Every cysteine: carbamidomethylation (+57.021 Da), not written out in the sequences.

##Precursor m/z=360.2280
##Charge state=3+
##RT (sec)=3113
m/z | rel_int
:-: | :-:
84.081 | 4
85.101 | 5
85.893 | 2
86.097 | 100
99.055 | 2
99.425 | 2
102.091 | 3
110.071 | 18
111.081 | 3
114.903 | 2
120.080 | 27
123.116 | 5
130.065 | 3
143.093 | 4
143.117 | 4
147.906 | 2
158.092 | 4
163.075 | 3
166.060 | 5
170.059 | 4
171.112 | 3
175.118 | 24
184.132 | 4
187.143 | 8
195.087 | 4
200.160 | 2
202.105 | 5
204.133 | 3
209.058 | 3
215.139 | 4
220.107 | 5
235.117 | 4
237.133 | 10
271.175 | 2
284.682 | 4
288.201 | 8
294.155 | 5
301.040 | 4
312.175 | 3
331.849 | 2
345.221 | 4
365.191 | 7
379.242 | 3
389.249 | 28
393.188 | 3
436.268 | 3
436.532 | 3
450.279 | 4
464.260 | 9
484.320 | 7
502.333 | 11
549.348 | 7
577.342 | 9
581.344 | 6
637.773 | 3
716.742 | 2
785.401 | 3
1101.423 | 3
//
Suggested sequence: VHGLGLLTLR (prob. 0.99)
Molecular formula: C49H87N15O12 | Intensity explained: 65% | Bond coverage: 7 of 9 | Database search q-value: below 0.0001 | Source protein: Cobyric acid synthase (cobQ, A0A0K2GAR5) | Protein positions: 358-367 | Neutral mass: 1077.662 Da
Annotated peaks: y1 +R = 175.118 | y2 +L = 288.201 | y3 +T = 389.249 | y4 +L = 502.333 | b2 +VH = 237.133 | b3 +G = 294.155 | b5 +LG = 464.260 | b6 +L = 577.342 | y1-17 = 158.092 | y2-17 = 271.175 | y4-18 = 484.320 | a5 = 436.268 | a6 = 549.348 | internal GL-28 = 143.117 | internal GL = 171.112 | internal LT-28 = 187.143 | internal HG = 195.087 | internal LT = 215.139 | internal HGLG = 365.191 | imm(L/I) = 86.097 | imm(H) = 110.071

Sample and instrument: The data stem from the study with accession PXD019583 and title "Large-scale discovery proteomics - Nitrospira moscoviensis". Organism: Nitrospira moscoviensis. Experimental condition: run type: fraction series; strain: M-1; genome: NZ_CP011801.1; material: cells; medium: NOB mineral salts medium with nitrite; setting: membrane bioreactor, steady state; extract: soluble protein fraction, high pH reversed-phase fractionated; fraction: high pH fraction 8. Cleaved with trypsin. What were the spectra measured on? Q Exactive.